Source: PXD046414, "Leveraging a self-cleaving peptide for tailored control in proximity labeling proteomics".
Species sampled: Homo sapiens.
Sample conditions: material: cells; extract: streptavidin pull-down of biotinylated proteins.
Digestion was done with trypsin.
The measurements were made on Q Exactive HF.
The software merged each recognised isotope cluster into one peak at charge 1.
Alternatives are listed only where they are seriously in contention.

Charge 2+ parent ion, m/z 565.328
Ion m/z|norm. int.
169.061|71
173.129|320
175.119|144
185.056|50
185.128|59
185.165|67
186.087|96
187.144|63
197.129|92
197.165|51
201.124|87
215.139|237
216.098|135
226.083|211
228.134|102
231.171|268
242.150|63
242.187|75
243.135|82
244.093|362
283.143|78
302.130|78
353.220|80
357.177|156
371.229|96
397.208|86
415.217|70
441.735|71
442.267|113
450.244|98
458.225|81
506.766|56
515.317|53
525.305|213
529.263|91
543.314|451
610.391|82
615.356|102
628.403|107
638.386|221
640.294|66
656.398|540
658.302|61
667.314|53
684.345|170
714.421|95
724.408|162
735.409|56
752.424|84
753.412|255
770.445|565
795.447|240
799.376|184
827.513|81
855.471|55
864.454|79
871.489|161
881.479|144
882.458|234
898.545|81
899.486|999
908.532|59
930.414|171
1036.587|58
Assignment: KLEATINELV
Confidence in the match: 99%
PTMs: none
Monoisotopic mass: 1128.6390 Da
Share of listed intensity explained: 66%
Bond coverage: 7 of 9
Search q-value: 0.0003
Precursor neutral mass: 1128.641 Da
Peptide ends: one end was not made by the enzyme
Residues the ladder does not order: K1-L2, L9-V10
Explained peaks: 231.171 y2; 242.187 b2; 371.229 b3; 442.267 b4; 543.314 b5; 656.398 b6; 770.445 b7; 899.486 b8; 450.244 b8^2; 353.220 b3-H2O; 525.305 b5-H2O; 638.386 b6-H2O; 752.424 b7-H2O; 753.412 b7-NH3; 881.479 b8-H2O; 882.458 b8-NH3; 441.735 b8-NH3^2; 515.317 a5; 628.403 a6; 871.489 a8; 187.144 int(TI-CO); 197.129 int(TI-H2O); 215.139 int(TI); 216.098 int(NE-CO); 226.083 int(NE-H2O); 228.134 int(IN); 243.135 int(LE); 244.093 int(NE); 357.177 int(INE); 415.217 int(LEAT); 458.225 int(TINE)